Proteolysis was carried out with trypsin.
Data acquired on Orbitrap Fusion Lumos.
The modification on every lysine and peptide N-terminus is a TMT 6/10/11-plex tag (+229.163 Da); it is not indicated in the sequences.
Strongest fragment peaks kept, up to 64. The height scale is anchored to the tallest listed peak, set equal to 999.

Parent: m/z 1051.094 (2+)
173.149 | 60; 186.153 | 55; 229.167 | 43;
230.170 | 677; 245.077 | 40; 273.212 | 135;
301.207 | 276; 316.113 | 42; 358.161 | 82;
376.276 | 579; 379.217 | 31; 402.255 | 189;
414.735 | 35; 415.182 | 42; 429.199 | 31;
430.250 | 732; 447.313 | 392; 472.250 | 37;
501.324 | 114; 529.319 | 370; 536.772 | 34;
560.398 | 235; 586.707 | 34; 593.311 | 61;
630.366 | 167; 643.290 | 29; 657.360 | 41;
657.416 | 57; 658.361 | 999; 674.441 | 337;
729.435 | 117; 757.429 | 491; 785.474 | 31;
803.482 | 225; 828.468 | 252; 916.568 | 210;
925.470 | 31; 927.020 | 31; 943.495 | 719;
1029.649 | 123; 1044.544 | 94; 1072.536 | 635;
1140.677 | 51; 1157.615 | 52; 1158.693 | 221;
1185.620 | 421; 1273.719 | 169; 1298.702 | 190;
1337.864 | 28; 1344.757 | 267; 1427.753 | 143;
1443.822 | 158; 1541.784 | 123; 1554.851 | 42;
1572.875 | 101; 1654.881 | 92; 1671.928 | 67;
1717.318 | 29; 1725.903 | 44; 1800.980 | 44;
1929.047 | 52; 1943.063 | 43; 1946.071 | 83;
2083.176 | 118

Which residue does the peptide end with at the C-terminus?
It is lysine (K).

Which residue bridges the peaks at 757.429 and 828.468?
Difference 71.039, in line with alanine (A) (residue mass 71.037).

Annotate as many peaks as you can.
376.276 y1+ +K, 447.313 y2+ +A, 560.398 y3+ +L, 674.441 y4+ +N, 803.482 y5+ +E, 916.568 y6+ +L, 1029.649 y7+ +L, 1158.693 y8+ +E, 1273.719 y9+ +D, 1344.757 y10+ +A, 1443.822 y11+ +V, 1572.875 y12+ +E, 1671.928 y13+ +V, 1800.980 y14+ +E, 301.207 b1+ +A, 430.250 b2+ +E, 529.319 b3+ +V, 658.361 b4+ +E, 757.429 b5+ +V, 828.468 b6+ +A, 943.495 b7+ +D, 1072.536 b8+ +E, 1185.620 b9+ +L, 1298.702 b10+ +L, 1427.753 b11+ +E, 1541.784 b12+ +N, 1654.881 b13+ +L, 1725.903 b14+ +A, 657.416 y4-NH3+, 785.474 y5-H2O+, 1140.677 y8-H2O+, 1554.851 y12-H2O+, 273.212 a1+, 402.255 a2+, 501.324 a3+, 630.366 a4+, 729.435 a5+, 1044.544 a8+, 245.077 int DE, 316.113 int ADE, 358.161 int EVE, 415.182 int EVAD, 429.199 int ADEL, 230.170 cleaved tag

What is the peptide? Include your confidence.
- AEVEVADELLENLAK (confidence 99%)

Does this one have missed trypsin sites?
The peptide contains none.